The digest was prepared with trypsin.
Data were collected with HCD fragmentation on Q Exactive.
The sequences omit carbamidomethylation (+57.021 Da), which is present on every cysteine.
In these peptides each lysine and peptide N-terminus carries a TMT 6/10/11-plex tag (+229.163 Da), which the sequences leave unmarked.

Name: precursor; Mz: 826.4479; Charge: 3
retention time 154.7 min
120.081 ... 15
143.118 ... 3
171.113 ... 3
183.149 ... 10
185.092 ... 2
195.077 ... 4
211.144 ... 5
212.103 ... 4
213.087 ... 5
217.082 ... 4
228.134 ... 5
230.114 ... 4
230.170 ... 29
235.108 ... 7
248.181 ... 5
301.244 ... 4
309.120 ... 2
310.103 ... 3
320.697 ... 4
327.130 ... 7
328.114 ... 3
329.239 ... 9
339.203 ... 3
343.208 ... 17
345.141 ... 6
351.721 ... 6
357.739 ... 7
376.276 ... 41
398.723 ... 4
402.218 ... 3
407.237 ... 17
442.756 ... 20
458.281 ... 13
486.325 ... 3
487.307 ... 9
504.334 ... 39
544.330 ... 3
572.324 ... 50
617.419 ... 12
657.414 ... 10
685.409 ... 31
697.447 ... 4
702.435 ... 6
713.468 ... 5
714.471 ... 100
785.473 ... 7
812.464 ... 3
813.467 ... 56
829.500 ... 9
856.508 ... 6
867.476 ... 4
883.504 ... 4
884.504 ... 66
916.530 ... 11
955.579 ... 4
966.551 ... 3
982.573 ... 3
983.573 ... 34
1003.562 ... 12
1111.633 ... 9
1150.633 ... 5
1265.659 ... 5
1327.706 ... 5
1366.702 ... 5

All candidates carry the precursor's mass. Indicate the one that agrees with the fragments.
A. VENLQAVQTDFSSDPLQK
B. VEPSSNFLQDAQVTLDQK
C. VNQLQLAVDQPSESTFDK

A

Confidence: 99%
Peak identities:
| m/z | ion |
|---|---|
| 120.081 | immonium F |
| 143.118 | AV-CO internal |
| 171.113 | AV internal |
| 183.149 | PL-CO internal |
| 185.092 | DP-CO internal |
| 211.144 | PL internal |
| 212.103 | QT-H2O internal |
| 213.087 | DP internal |
| 217.082 | TD internal |
| 228.134 | NL internal |
| 230.114 | QT internal |
| 230.170 | whole tag |
| 235.108 | FS internal |
| 301.244 | a_1 |
| 327.130 | QTD-H2O internal |
| 329.239 | b_1 |
| 339.203 | PLQ internal |
| 345.141 | QTD internal |
| 357.739 | y_4++ |
| 376.276 | y_1 |
| 458.281 | b_2 |
| 486.325 | y_2-H2O |
| 487.307 | y_2-NH3 |
| 504.334 | y_2 |
| 544.330 | a_3 |
| 572.324 | b_3 |
| 617.419 | y_3 |
| 657.414 | a_4 |
| 685.409 | b_4 |
| 697.447 | y_4-NH3 |
| 714.471 | y_4 |
| 785.473 | a_5 |
| 812.464 | y_5-NH3 |
| 813.467 | b_5 |
| 829.500 | y_5 |
| 856.508 | a_6 |
| 867.476 | b_6-NH3 |
| 884.504 | b_6 |
| 916.530 | y_6 |
| 955.579 | a_7 |
| 966.551 | b_7-NH3 |
| 983.573 | b_7 |
| 1003.562 | y_7 |
| 1111.633 | b_8 |
| 1150.633 | y_8 |
| 1265.659 | y_9 |
| 1327.706 | b_10 |
| 1366.702 | y_10 |